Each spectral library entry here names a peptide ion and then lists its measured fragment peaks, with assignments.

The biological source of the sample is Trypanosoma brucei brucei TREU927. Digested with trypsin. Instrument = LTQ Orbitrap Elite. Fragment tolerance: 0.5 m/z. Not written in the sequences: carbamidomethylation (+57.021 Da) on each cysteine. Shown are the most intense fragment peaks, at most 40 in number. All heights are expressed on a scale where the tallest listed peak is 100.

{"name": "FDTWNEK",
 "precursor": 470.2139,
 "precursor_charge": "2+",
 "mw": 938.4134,
 "peakList": {"147.04": [2.0, "y1"],"191.06": 2.8,"217.04": 8.1,"235.12": [6.6, "a2"],"263.06": [20.7, "b2"],"264.12": 1.9,"330.09": 2.5,"364.19": [3.8, "b3"],"390.19": [4.5, "y3"],"398.20": 2.8,"417.61": 2.3,"438.61": 2.0,"440.23": 2.6,"449.15": 12.5,"450.03": 2.1,"451.58": 4.0,"452.36": 6.4,"453.25": 2.5,"454.42": 3.5,"455.53": 7.7,"456.97": 2.1,"457.58": 6.2,"458.45": 3.7,"460.08": 6.4,"461.25": [100.0, "prec-18^2"],"463.42": 3.3,"550.04": [11.0, "b4"],"576.30": [5.8, "y4"],"583.18": 2.2,"621.94": 2.9,"659.30": [2.6, "y5-18"],"667.59": 6.6,"676.26": 2.9,"677.34": [32.4, "y5"],"678.30": [6.9, "y5 13C"],"692.70": 2.3,"731.55": 2.9,"791.60": 2.7,"792.39": [4.6, "y6"],"793.35": [1.9, "b6"]}}
Certainty: firm

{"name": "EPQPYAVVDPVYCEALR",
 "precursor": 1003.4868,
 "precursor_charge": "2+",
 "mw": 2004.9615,
 "peakList": {"332.23": 4.5,"337.21": [13.0, "b3-18"],"361.27": 4.0,"372.20": 5.4,"434.35": [4.7, "b4-18"],"569.34": 31.1,"597.32": [54.7, "b5-18"],"645.48": 6.4,"648.41": [12.3, "y5"],"668.38": [61.0, "b6-18"],"669.37": 5.6,"725.52": 4.3,"767.43": [48.0, "b7-18"],"768.51": 3.7,"777.66": 12.5,"785.48": [5.7, "b7"],"811.49": [11.4, "y6"],"826.60": [21.4, "y14^2"],"866.50": [15.1, "b8-18"],"881.56": [7.4, "y15-18^2"],"884.60": [3.8, "b8"],"890.74": [8.8, "y15^2"],"933.87": 18.9,"977.18": 4.6,"981.50": [6.1, "b9-18"],"985.59": 13.9,"986.62": 5.0,"1007.63": [27.4, "y8"],"1008.62": [8.8, "y8 13C"],"1122.63": [79.1, "y9"],"1123.65": [18.3, "y9 13C"],"1135.26": 12.7,"1136.02": 21.3,"1221.70": [100.0, "y10"],"1222.63": [20.7, "y10 13C"],"1320.82": [54.2, "y11"],"1321.88": [11.7, "y11 13C"],"1391.88": [27.5, "y12"],"1652.03": [15.4, "y14"],"1653.02": [6.4, "y14 13C"]}}
Certainty: firm

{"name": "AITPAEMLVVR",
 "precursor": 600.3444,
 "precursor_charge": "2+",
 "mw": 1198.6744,
 "peakList": {"185.14": [8.6, "b2"],"213.22": 2.7,"215.11": 1.8,"241.18": 3.5,"268.27": 1.6,"274.20": [5.0, "y2"],"286.14": [21.4, "b3"],"365.36": 1.8,"366.22": 1.8,"373.30": [4.9, "y3"],"454.27": [1.9, "b5"],"457.85": [95.6, "y8^2"],"486.44": [2.9, "y4"],"499.27": [8.9, "y9-18^2"],"499.90": 6.7,"508.44": [100.0, "y9^2"],"571.46": 1.7,"577.30": 1.6,"582.07": 2.9,"583.05": 4.7,"591.30": [67.0, "prec-18^2"],"591.92": 24.8,"616.45": 3.8,"617.50": 1.7,"645.95": 1.9,"698.40": 1.6,"727.55": 5.0,"731.67": 2.7,"746.51": [3.5, "y6"],"755.79": 2.3,"784.69": 4.3,"817.55": [3.3, "y7"],"818.54": [1.9, "y7 13C"],"827.56": [3.2, "b8"],"856.57": 2.2,"891.22": 2.0,"914.56": [52.1, "y8"],"915.53": [16.2, "y8 13C"],"1015.60": [16.0, "y9"],"1016.64": [4.4, "y9 13C"]}}
Certainty: firm

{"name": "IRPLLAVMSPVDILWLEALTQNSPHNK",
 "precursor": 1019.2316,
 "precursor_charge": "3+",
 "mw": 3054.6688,
 "peakList": {"398.30": [14.0, "y3"],"495.27": [51.4, "y4"],"625.40": 14.2,"696.38": [42.8, "y6"],"703.38": [21.4, "b13^2"],"712.53": 15.7,"761.00": 24.0,"787.98": 21.2,"807.53": [19.2, "y7-17"],"808.49": 18.9,"824.55": [31.7, "y7"],"853.34": [38.4, "b15^2"],"894.69": [16.1, "b8"],"907.89": 22.3,"908.64": 22.9,"909.81": [23.3, "b16^2"],"925.46": [100.0, "y8"],"926.52": [34.1, "y8 13C"],"963.74": [16.0, "b9-18"],"974.34": [16.0, "b17^2"],"981.67": [25.4, "b9"],"1007.80": 24.1,"1038.71": [47.8, "y9"],"1039.63": [16.6, "y9 13C"],"1109.76": [54.7, "y10"],"1110.76": [25.6, "y10 13C"],"1238.57": [90.3, "y11"],"1239.65": [44.6, "y11 13C"],"1272.91": 13.9,"1281.49": [34.8, "b23^2"],"1292.79": [24.6, "b12"],"1293.91": [16.8, "b12 13C"],"1351.82": [38.5, "y12"],"1398.90": 47.1,"1405.82": [13.6, "b13"],"1455.62": [16.9, "b26^2"],"1518.86": [32.5, "b14"],"1520.11": 27.0,"1537.84": [31.0, "y13"],"1539.01": [13.7, "y13 13C"]}}
Certainty: firm

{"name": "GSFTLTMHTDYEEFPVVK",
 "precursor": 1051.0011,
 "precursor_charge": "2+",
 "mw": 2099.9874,
 "peakList": {"442.32": [56.9, "y4"],"589.44": [37.6, "y5"],"590.42": [19.6, "y5 13C"],"720.45": [25.2, "b7-18"],"798.61": [29.8, "y13^2"],"831.07": 18.4,"847.43": [36.3, "y7"],"855.49": 23.3,"870.61": 25.6,"875.45": [39.5, "b8"],"969.13": [17.4, "b17-18^2"],"976.54": [33.5, "b9"],"978.93": [20.3, "y16^2"],"1010.58": [31.9, "y8"],"1011.61": [22.8, "y8 13C"],"1020.25": 18.5,"1029.15": 28.5,"1033.14": 28.5,"1073.65": [17.9, "b10-18"],"1091.51": [27.0, "b10"],"1125.67": [40.4, "y9"],"1189.74": 23.4,"1226.66": [61.4, "y10"],"1227.61": [41.0, "y10 13C"],"1254.65": [25.1, "b11"],"1346.79": 29.5,"1363.72": [100.0, "y11"],"1364.66": [73.2, "y11 13C"],"1365.62": 25.2,"1494.72": [40.9, "y12"],"1495.75": [44.1, "y12 13C"],"1512.76": [29.0, "b13"],"1513.71": [29.1, "b13 13C"],"1595.84": [54.5, "y13"],"1596.79": [36.0, "y13 13C"],"1642.76": [17.5, "b14-17"],"1659.74": [42.7, "b14"],"1660.75": 59.8,"1661.73": 18.1,"1855.95": [17.4, "b16"]}}
Certainty: firm

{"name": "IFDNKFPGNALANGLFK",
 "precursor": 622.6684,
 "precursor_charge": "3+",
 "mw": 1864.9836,
 "peakList": {"233.27": [6.8, "a2"],"261.22": [6.2, "b2"],"294.24": [4.2, "y2"],"376.33": [3.6, "b3"],"453.28": 3.8,"487.25": 3.2,"509.19": 6.8,"535.97": 3.9,"539.22": 4.3,"544.17": [16.8, "b10-18^2 or b10-17^2"],"544.95": 6.9,"551.70": [13.8, "y11^2"],"553.01": [27.4, "b10^2"],"554.00": 4.3,"578.40": [6.1, "y5"],"579.43": 8.4,"587.06": 7.0,"595.51": 4.6,"600.90": 13.0,"605.42": 3.6,"609.48": [12.7, "b11^2"],"611.28": 4.8,"649.49": [14.9, "y6"],"650.43": 24.1,"651.47": 6.0,"689.29": 5.2,"746.12": [8.9, "y14^2"],"747.04": 4.7,"748.40": 2.6,"762.62": [7.4, "y7"],"763.48": 13.4,"764.74": 4.6,"765.60": [7.6, "b6"],"766.43": [3.2, "b6 13C"],"795.26": 7.5,"803.77": [100.0, "y15^2"],"804.60": 41.0,"833.79": 3.0,"877.35": [11.6, "y16^2"],"878.24": 7.5}}
Certainty: firm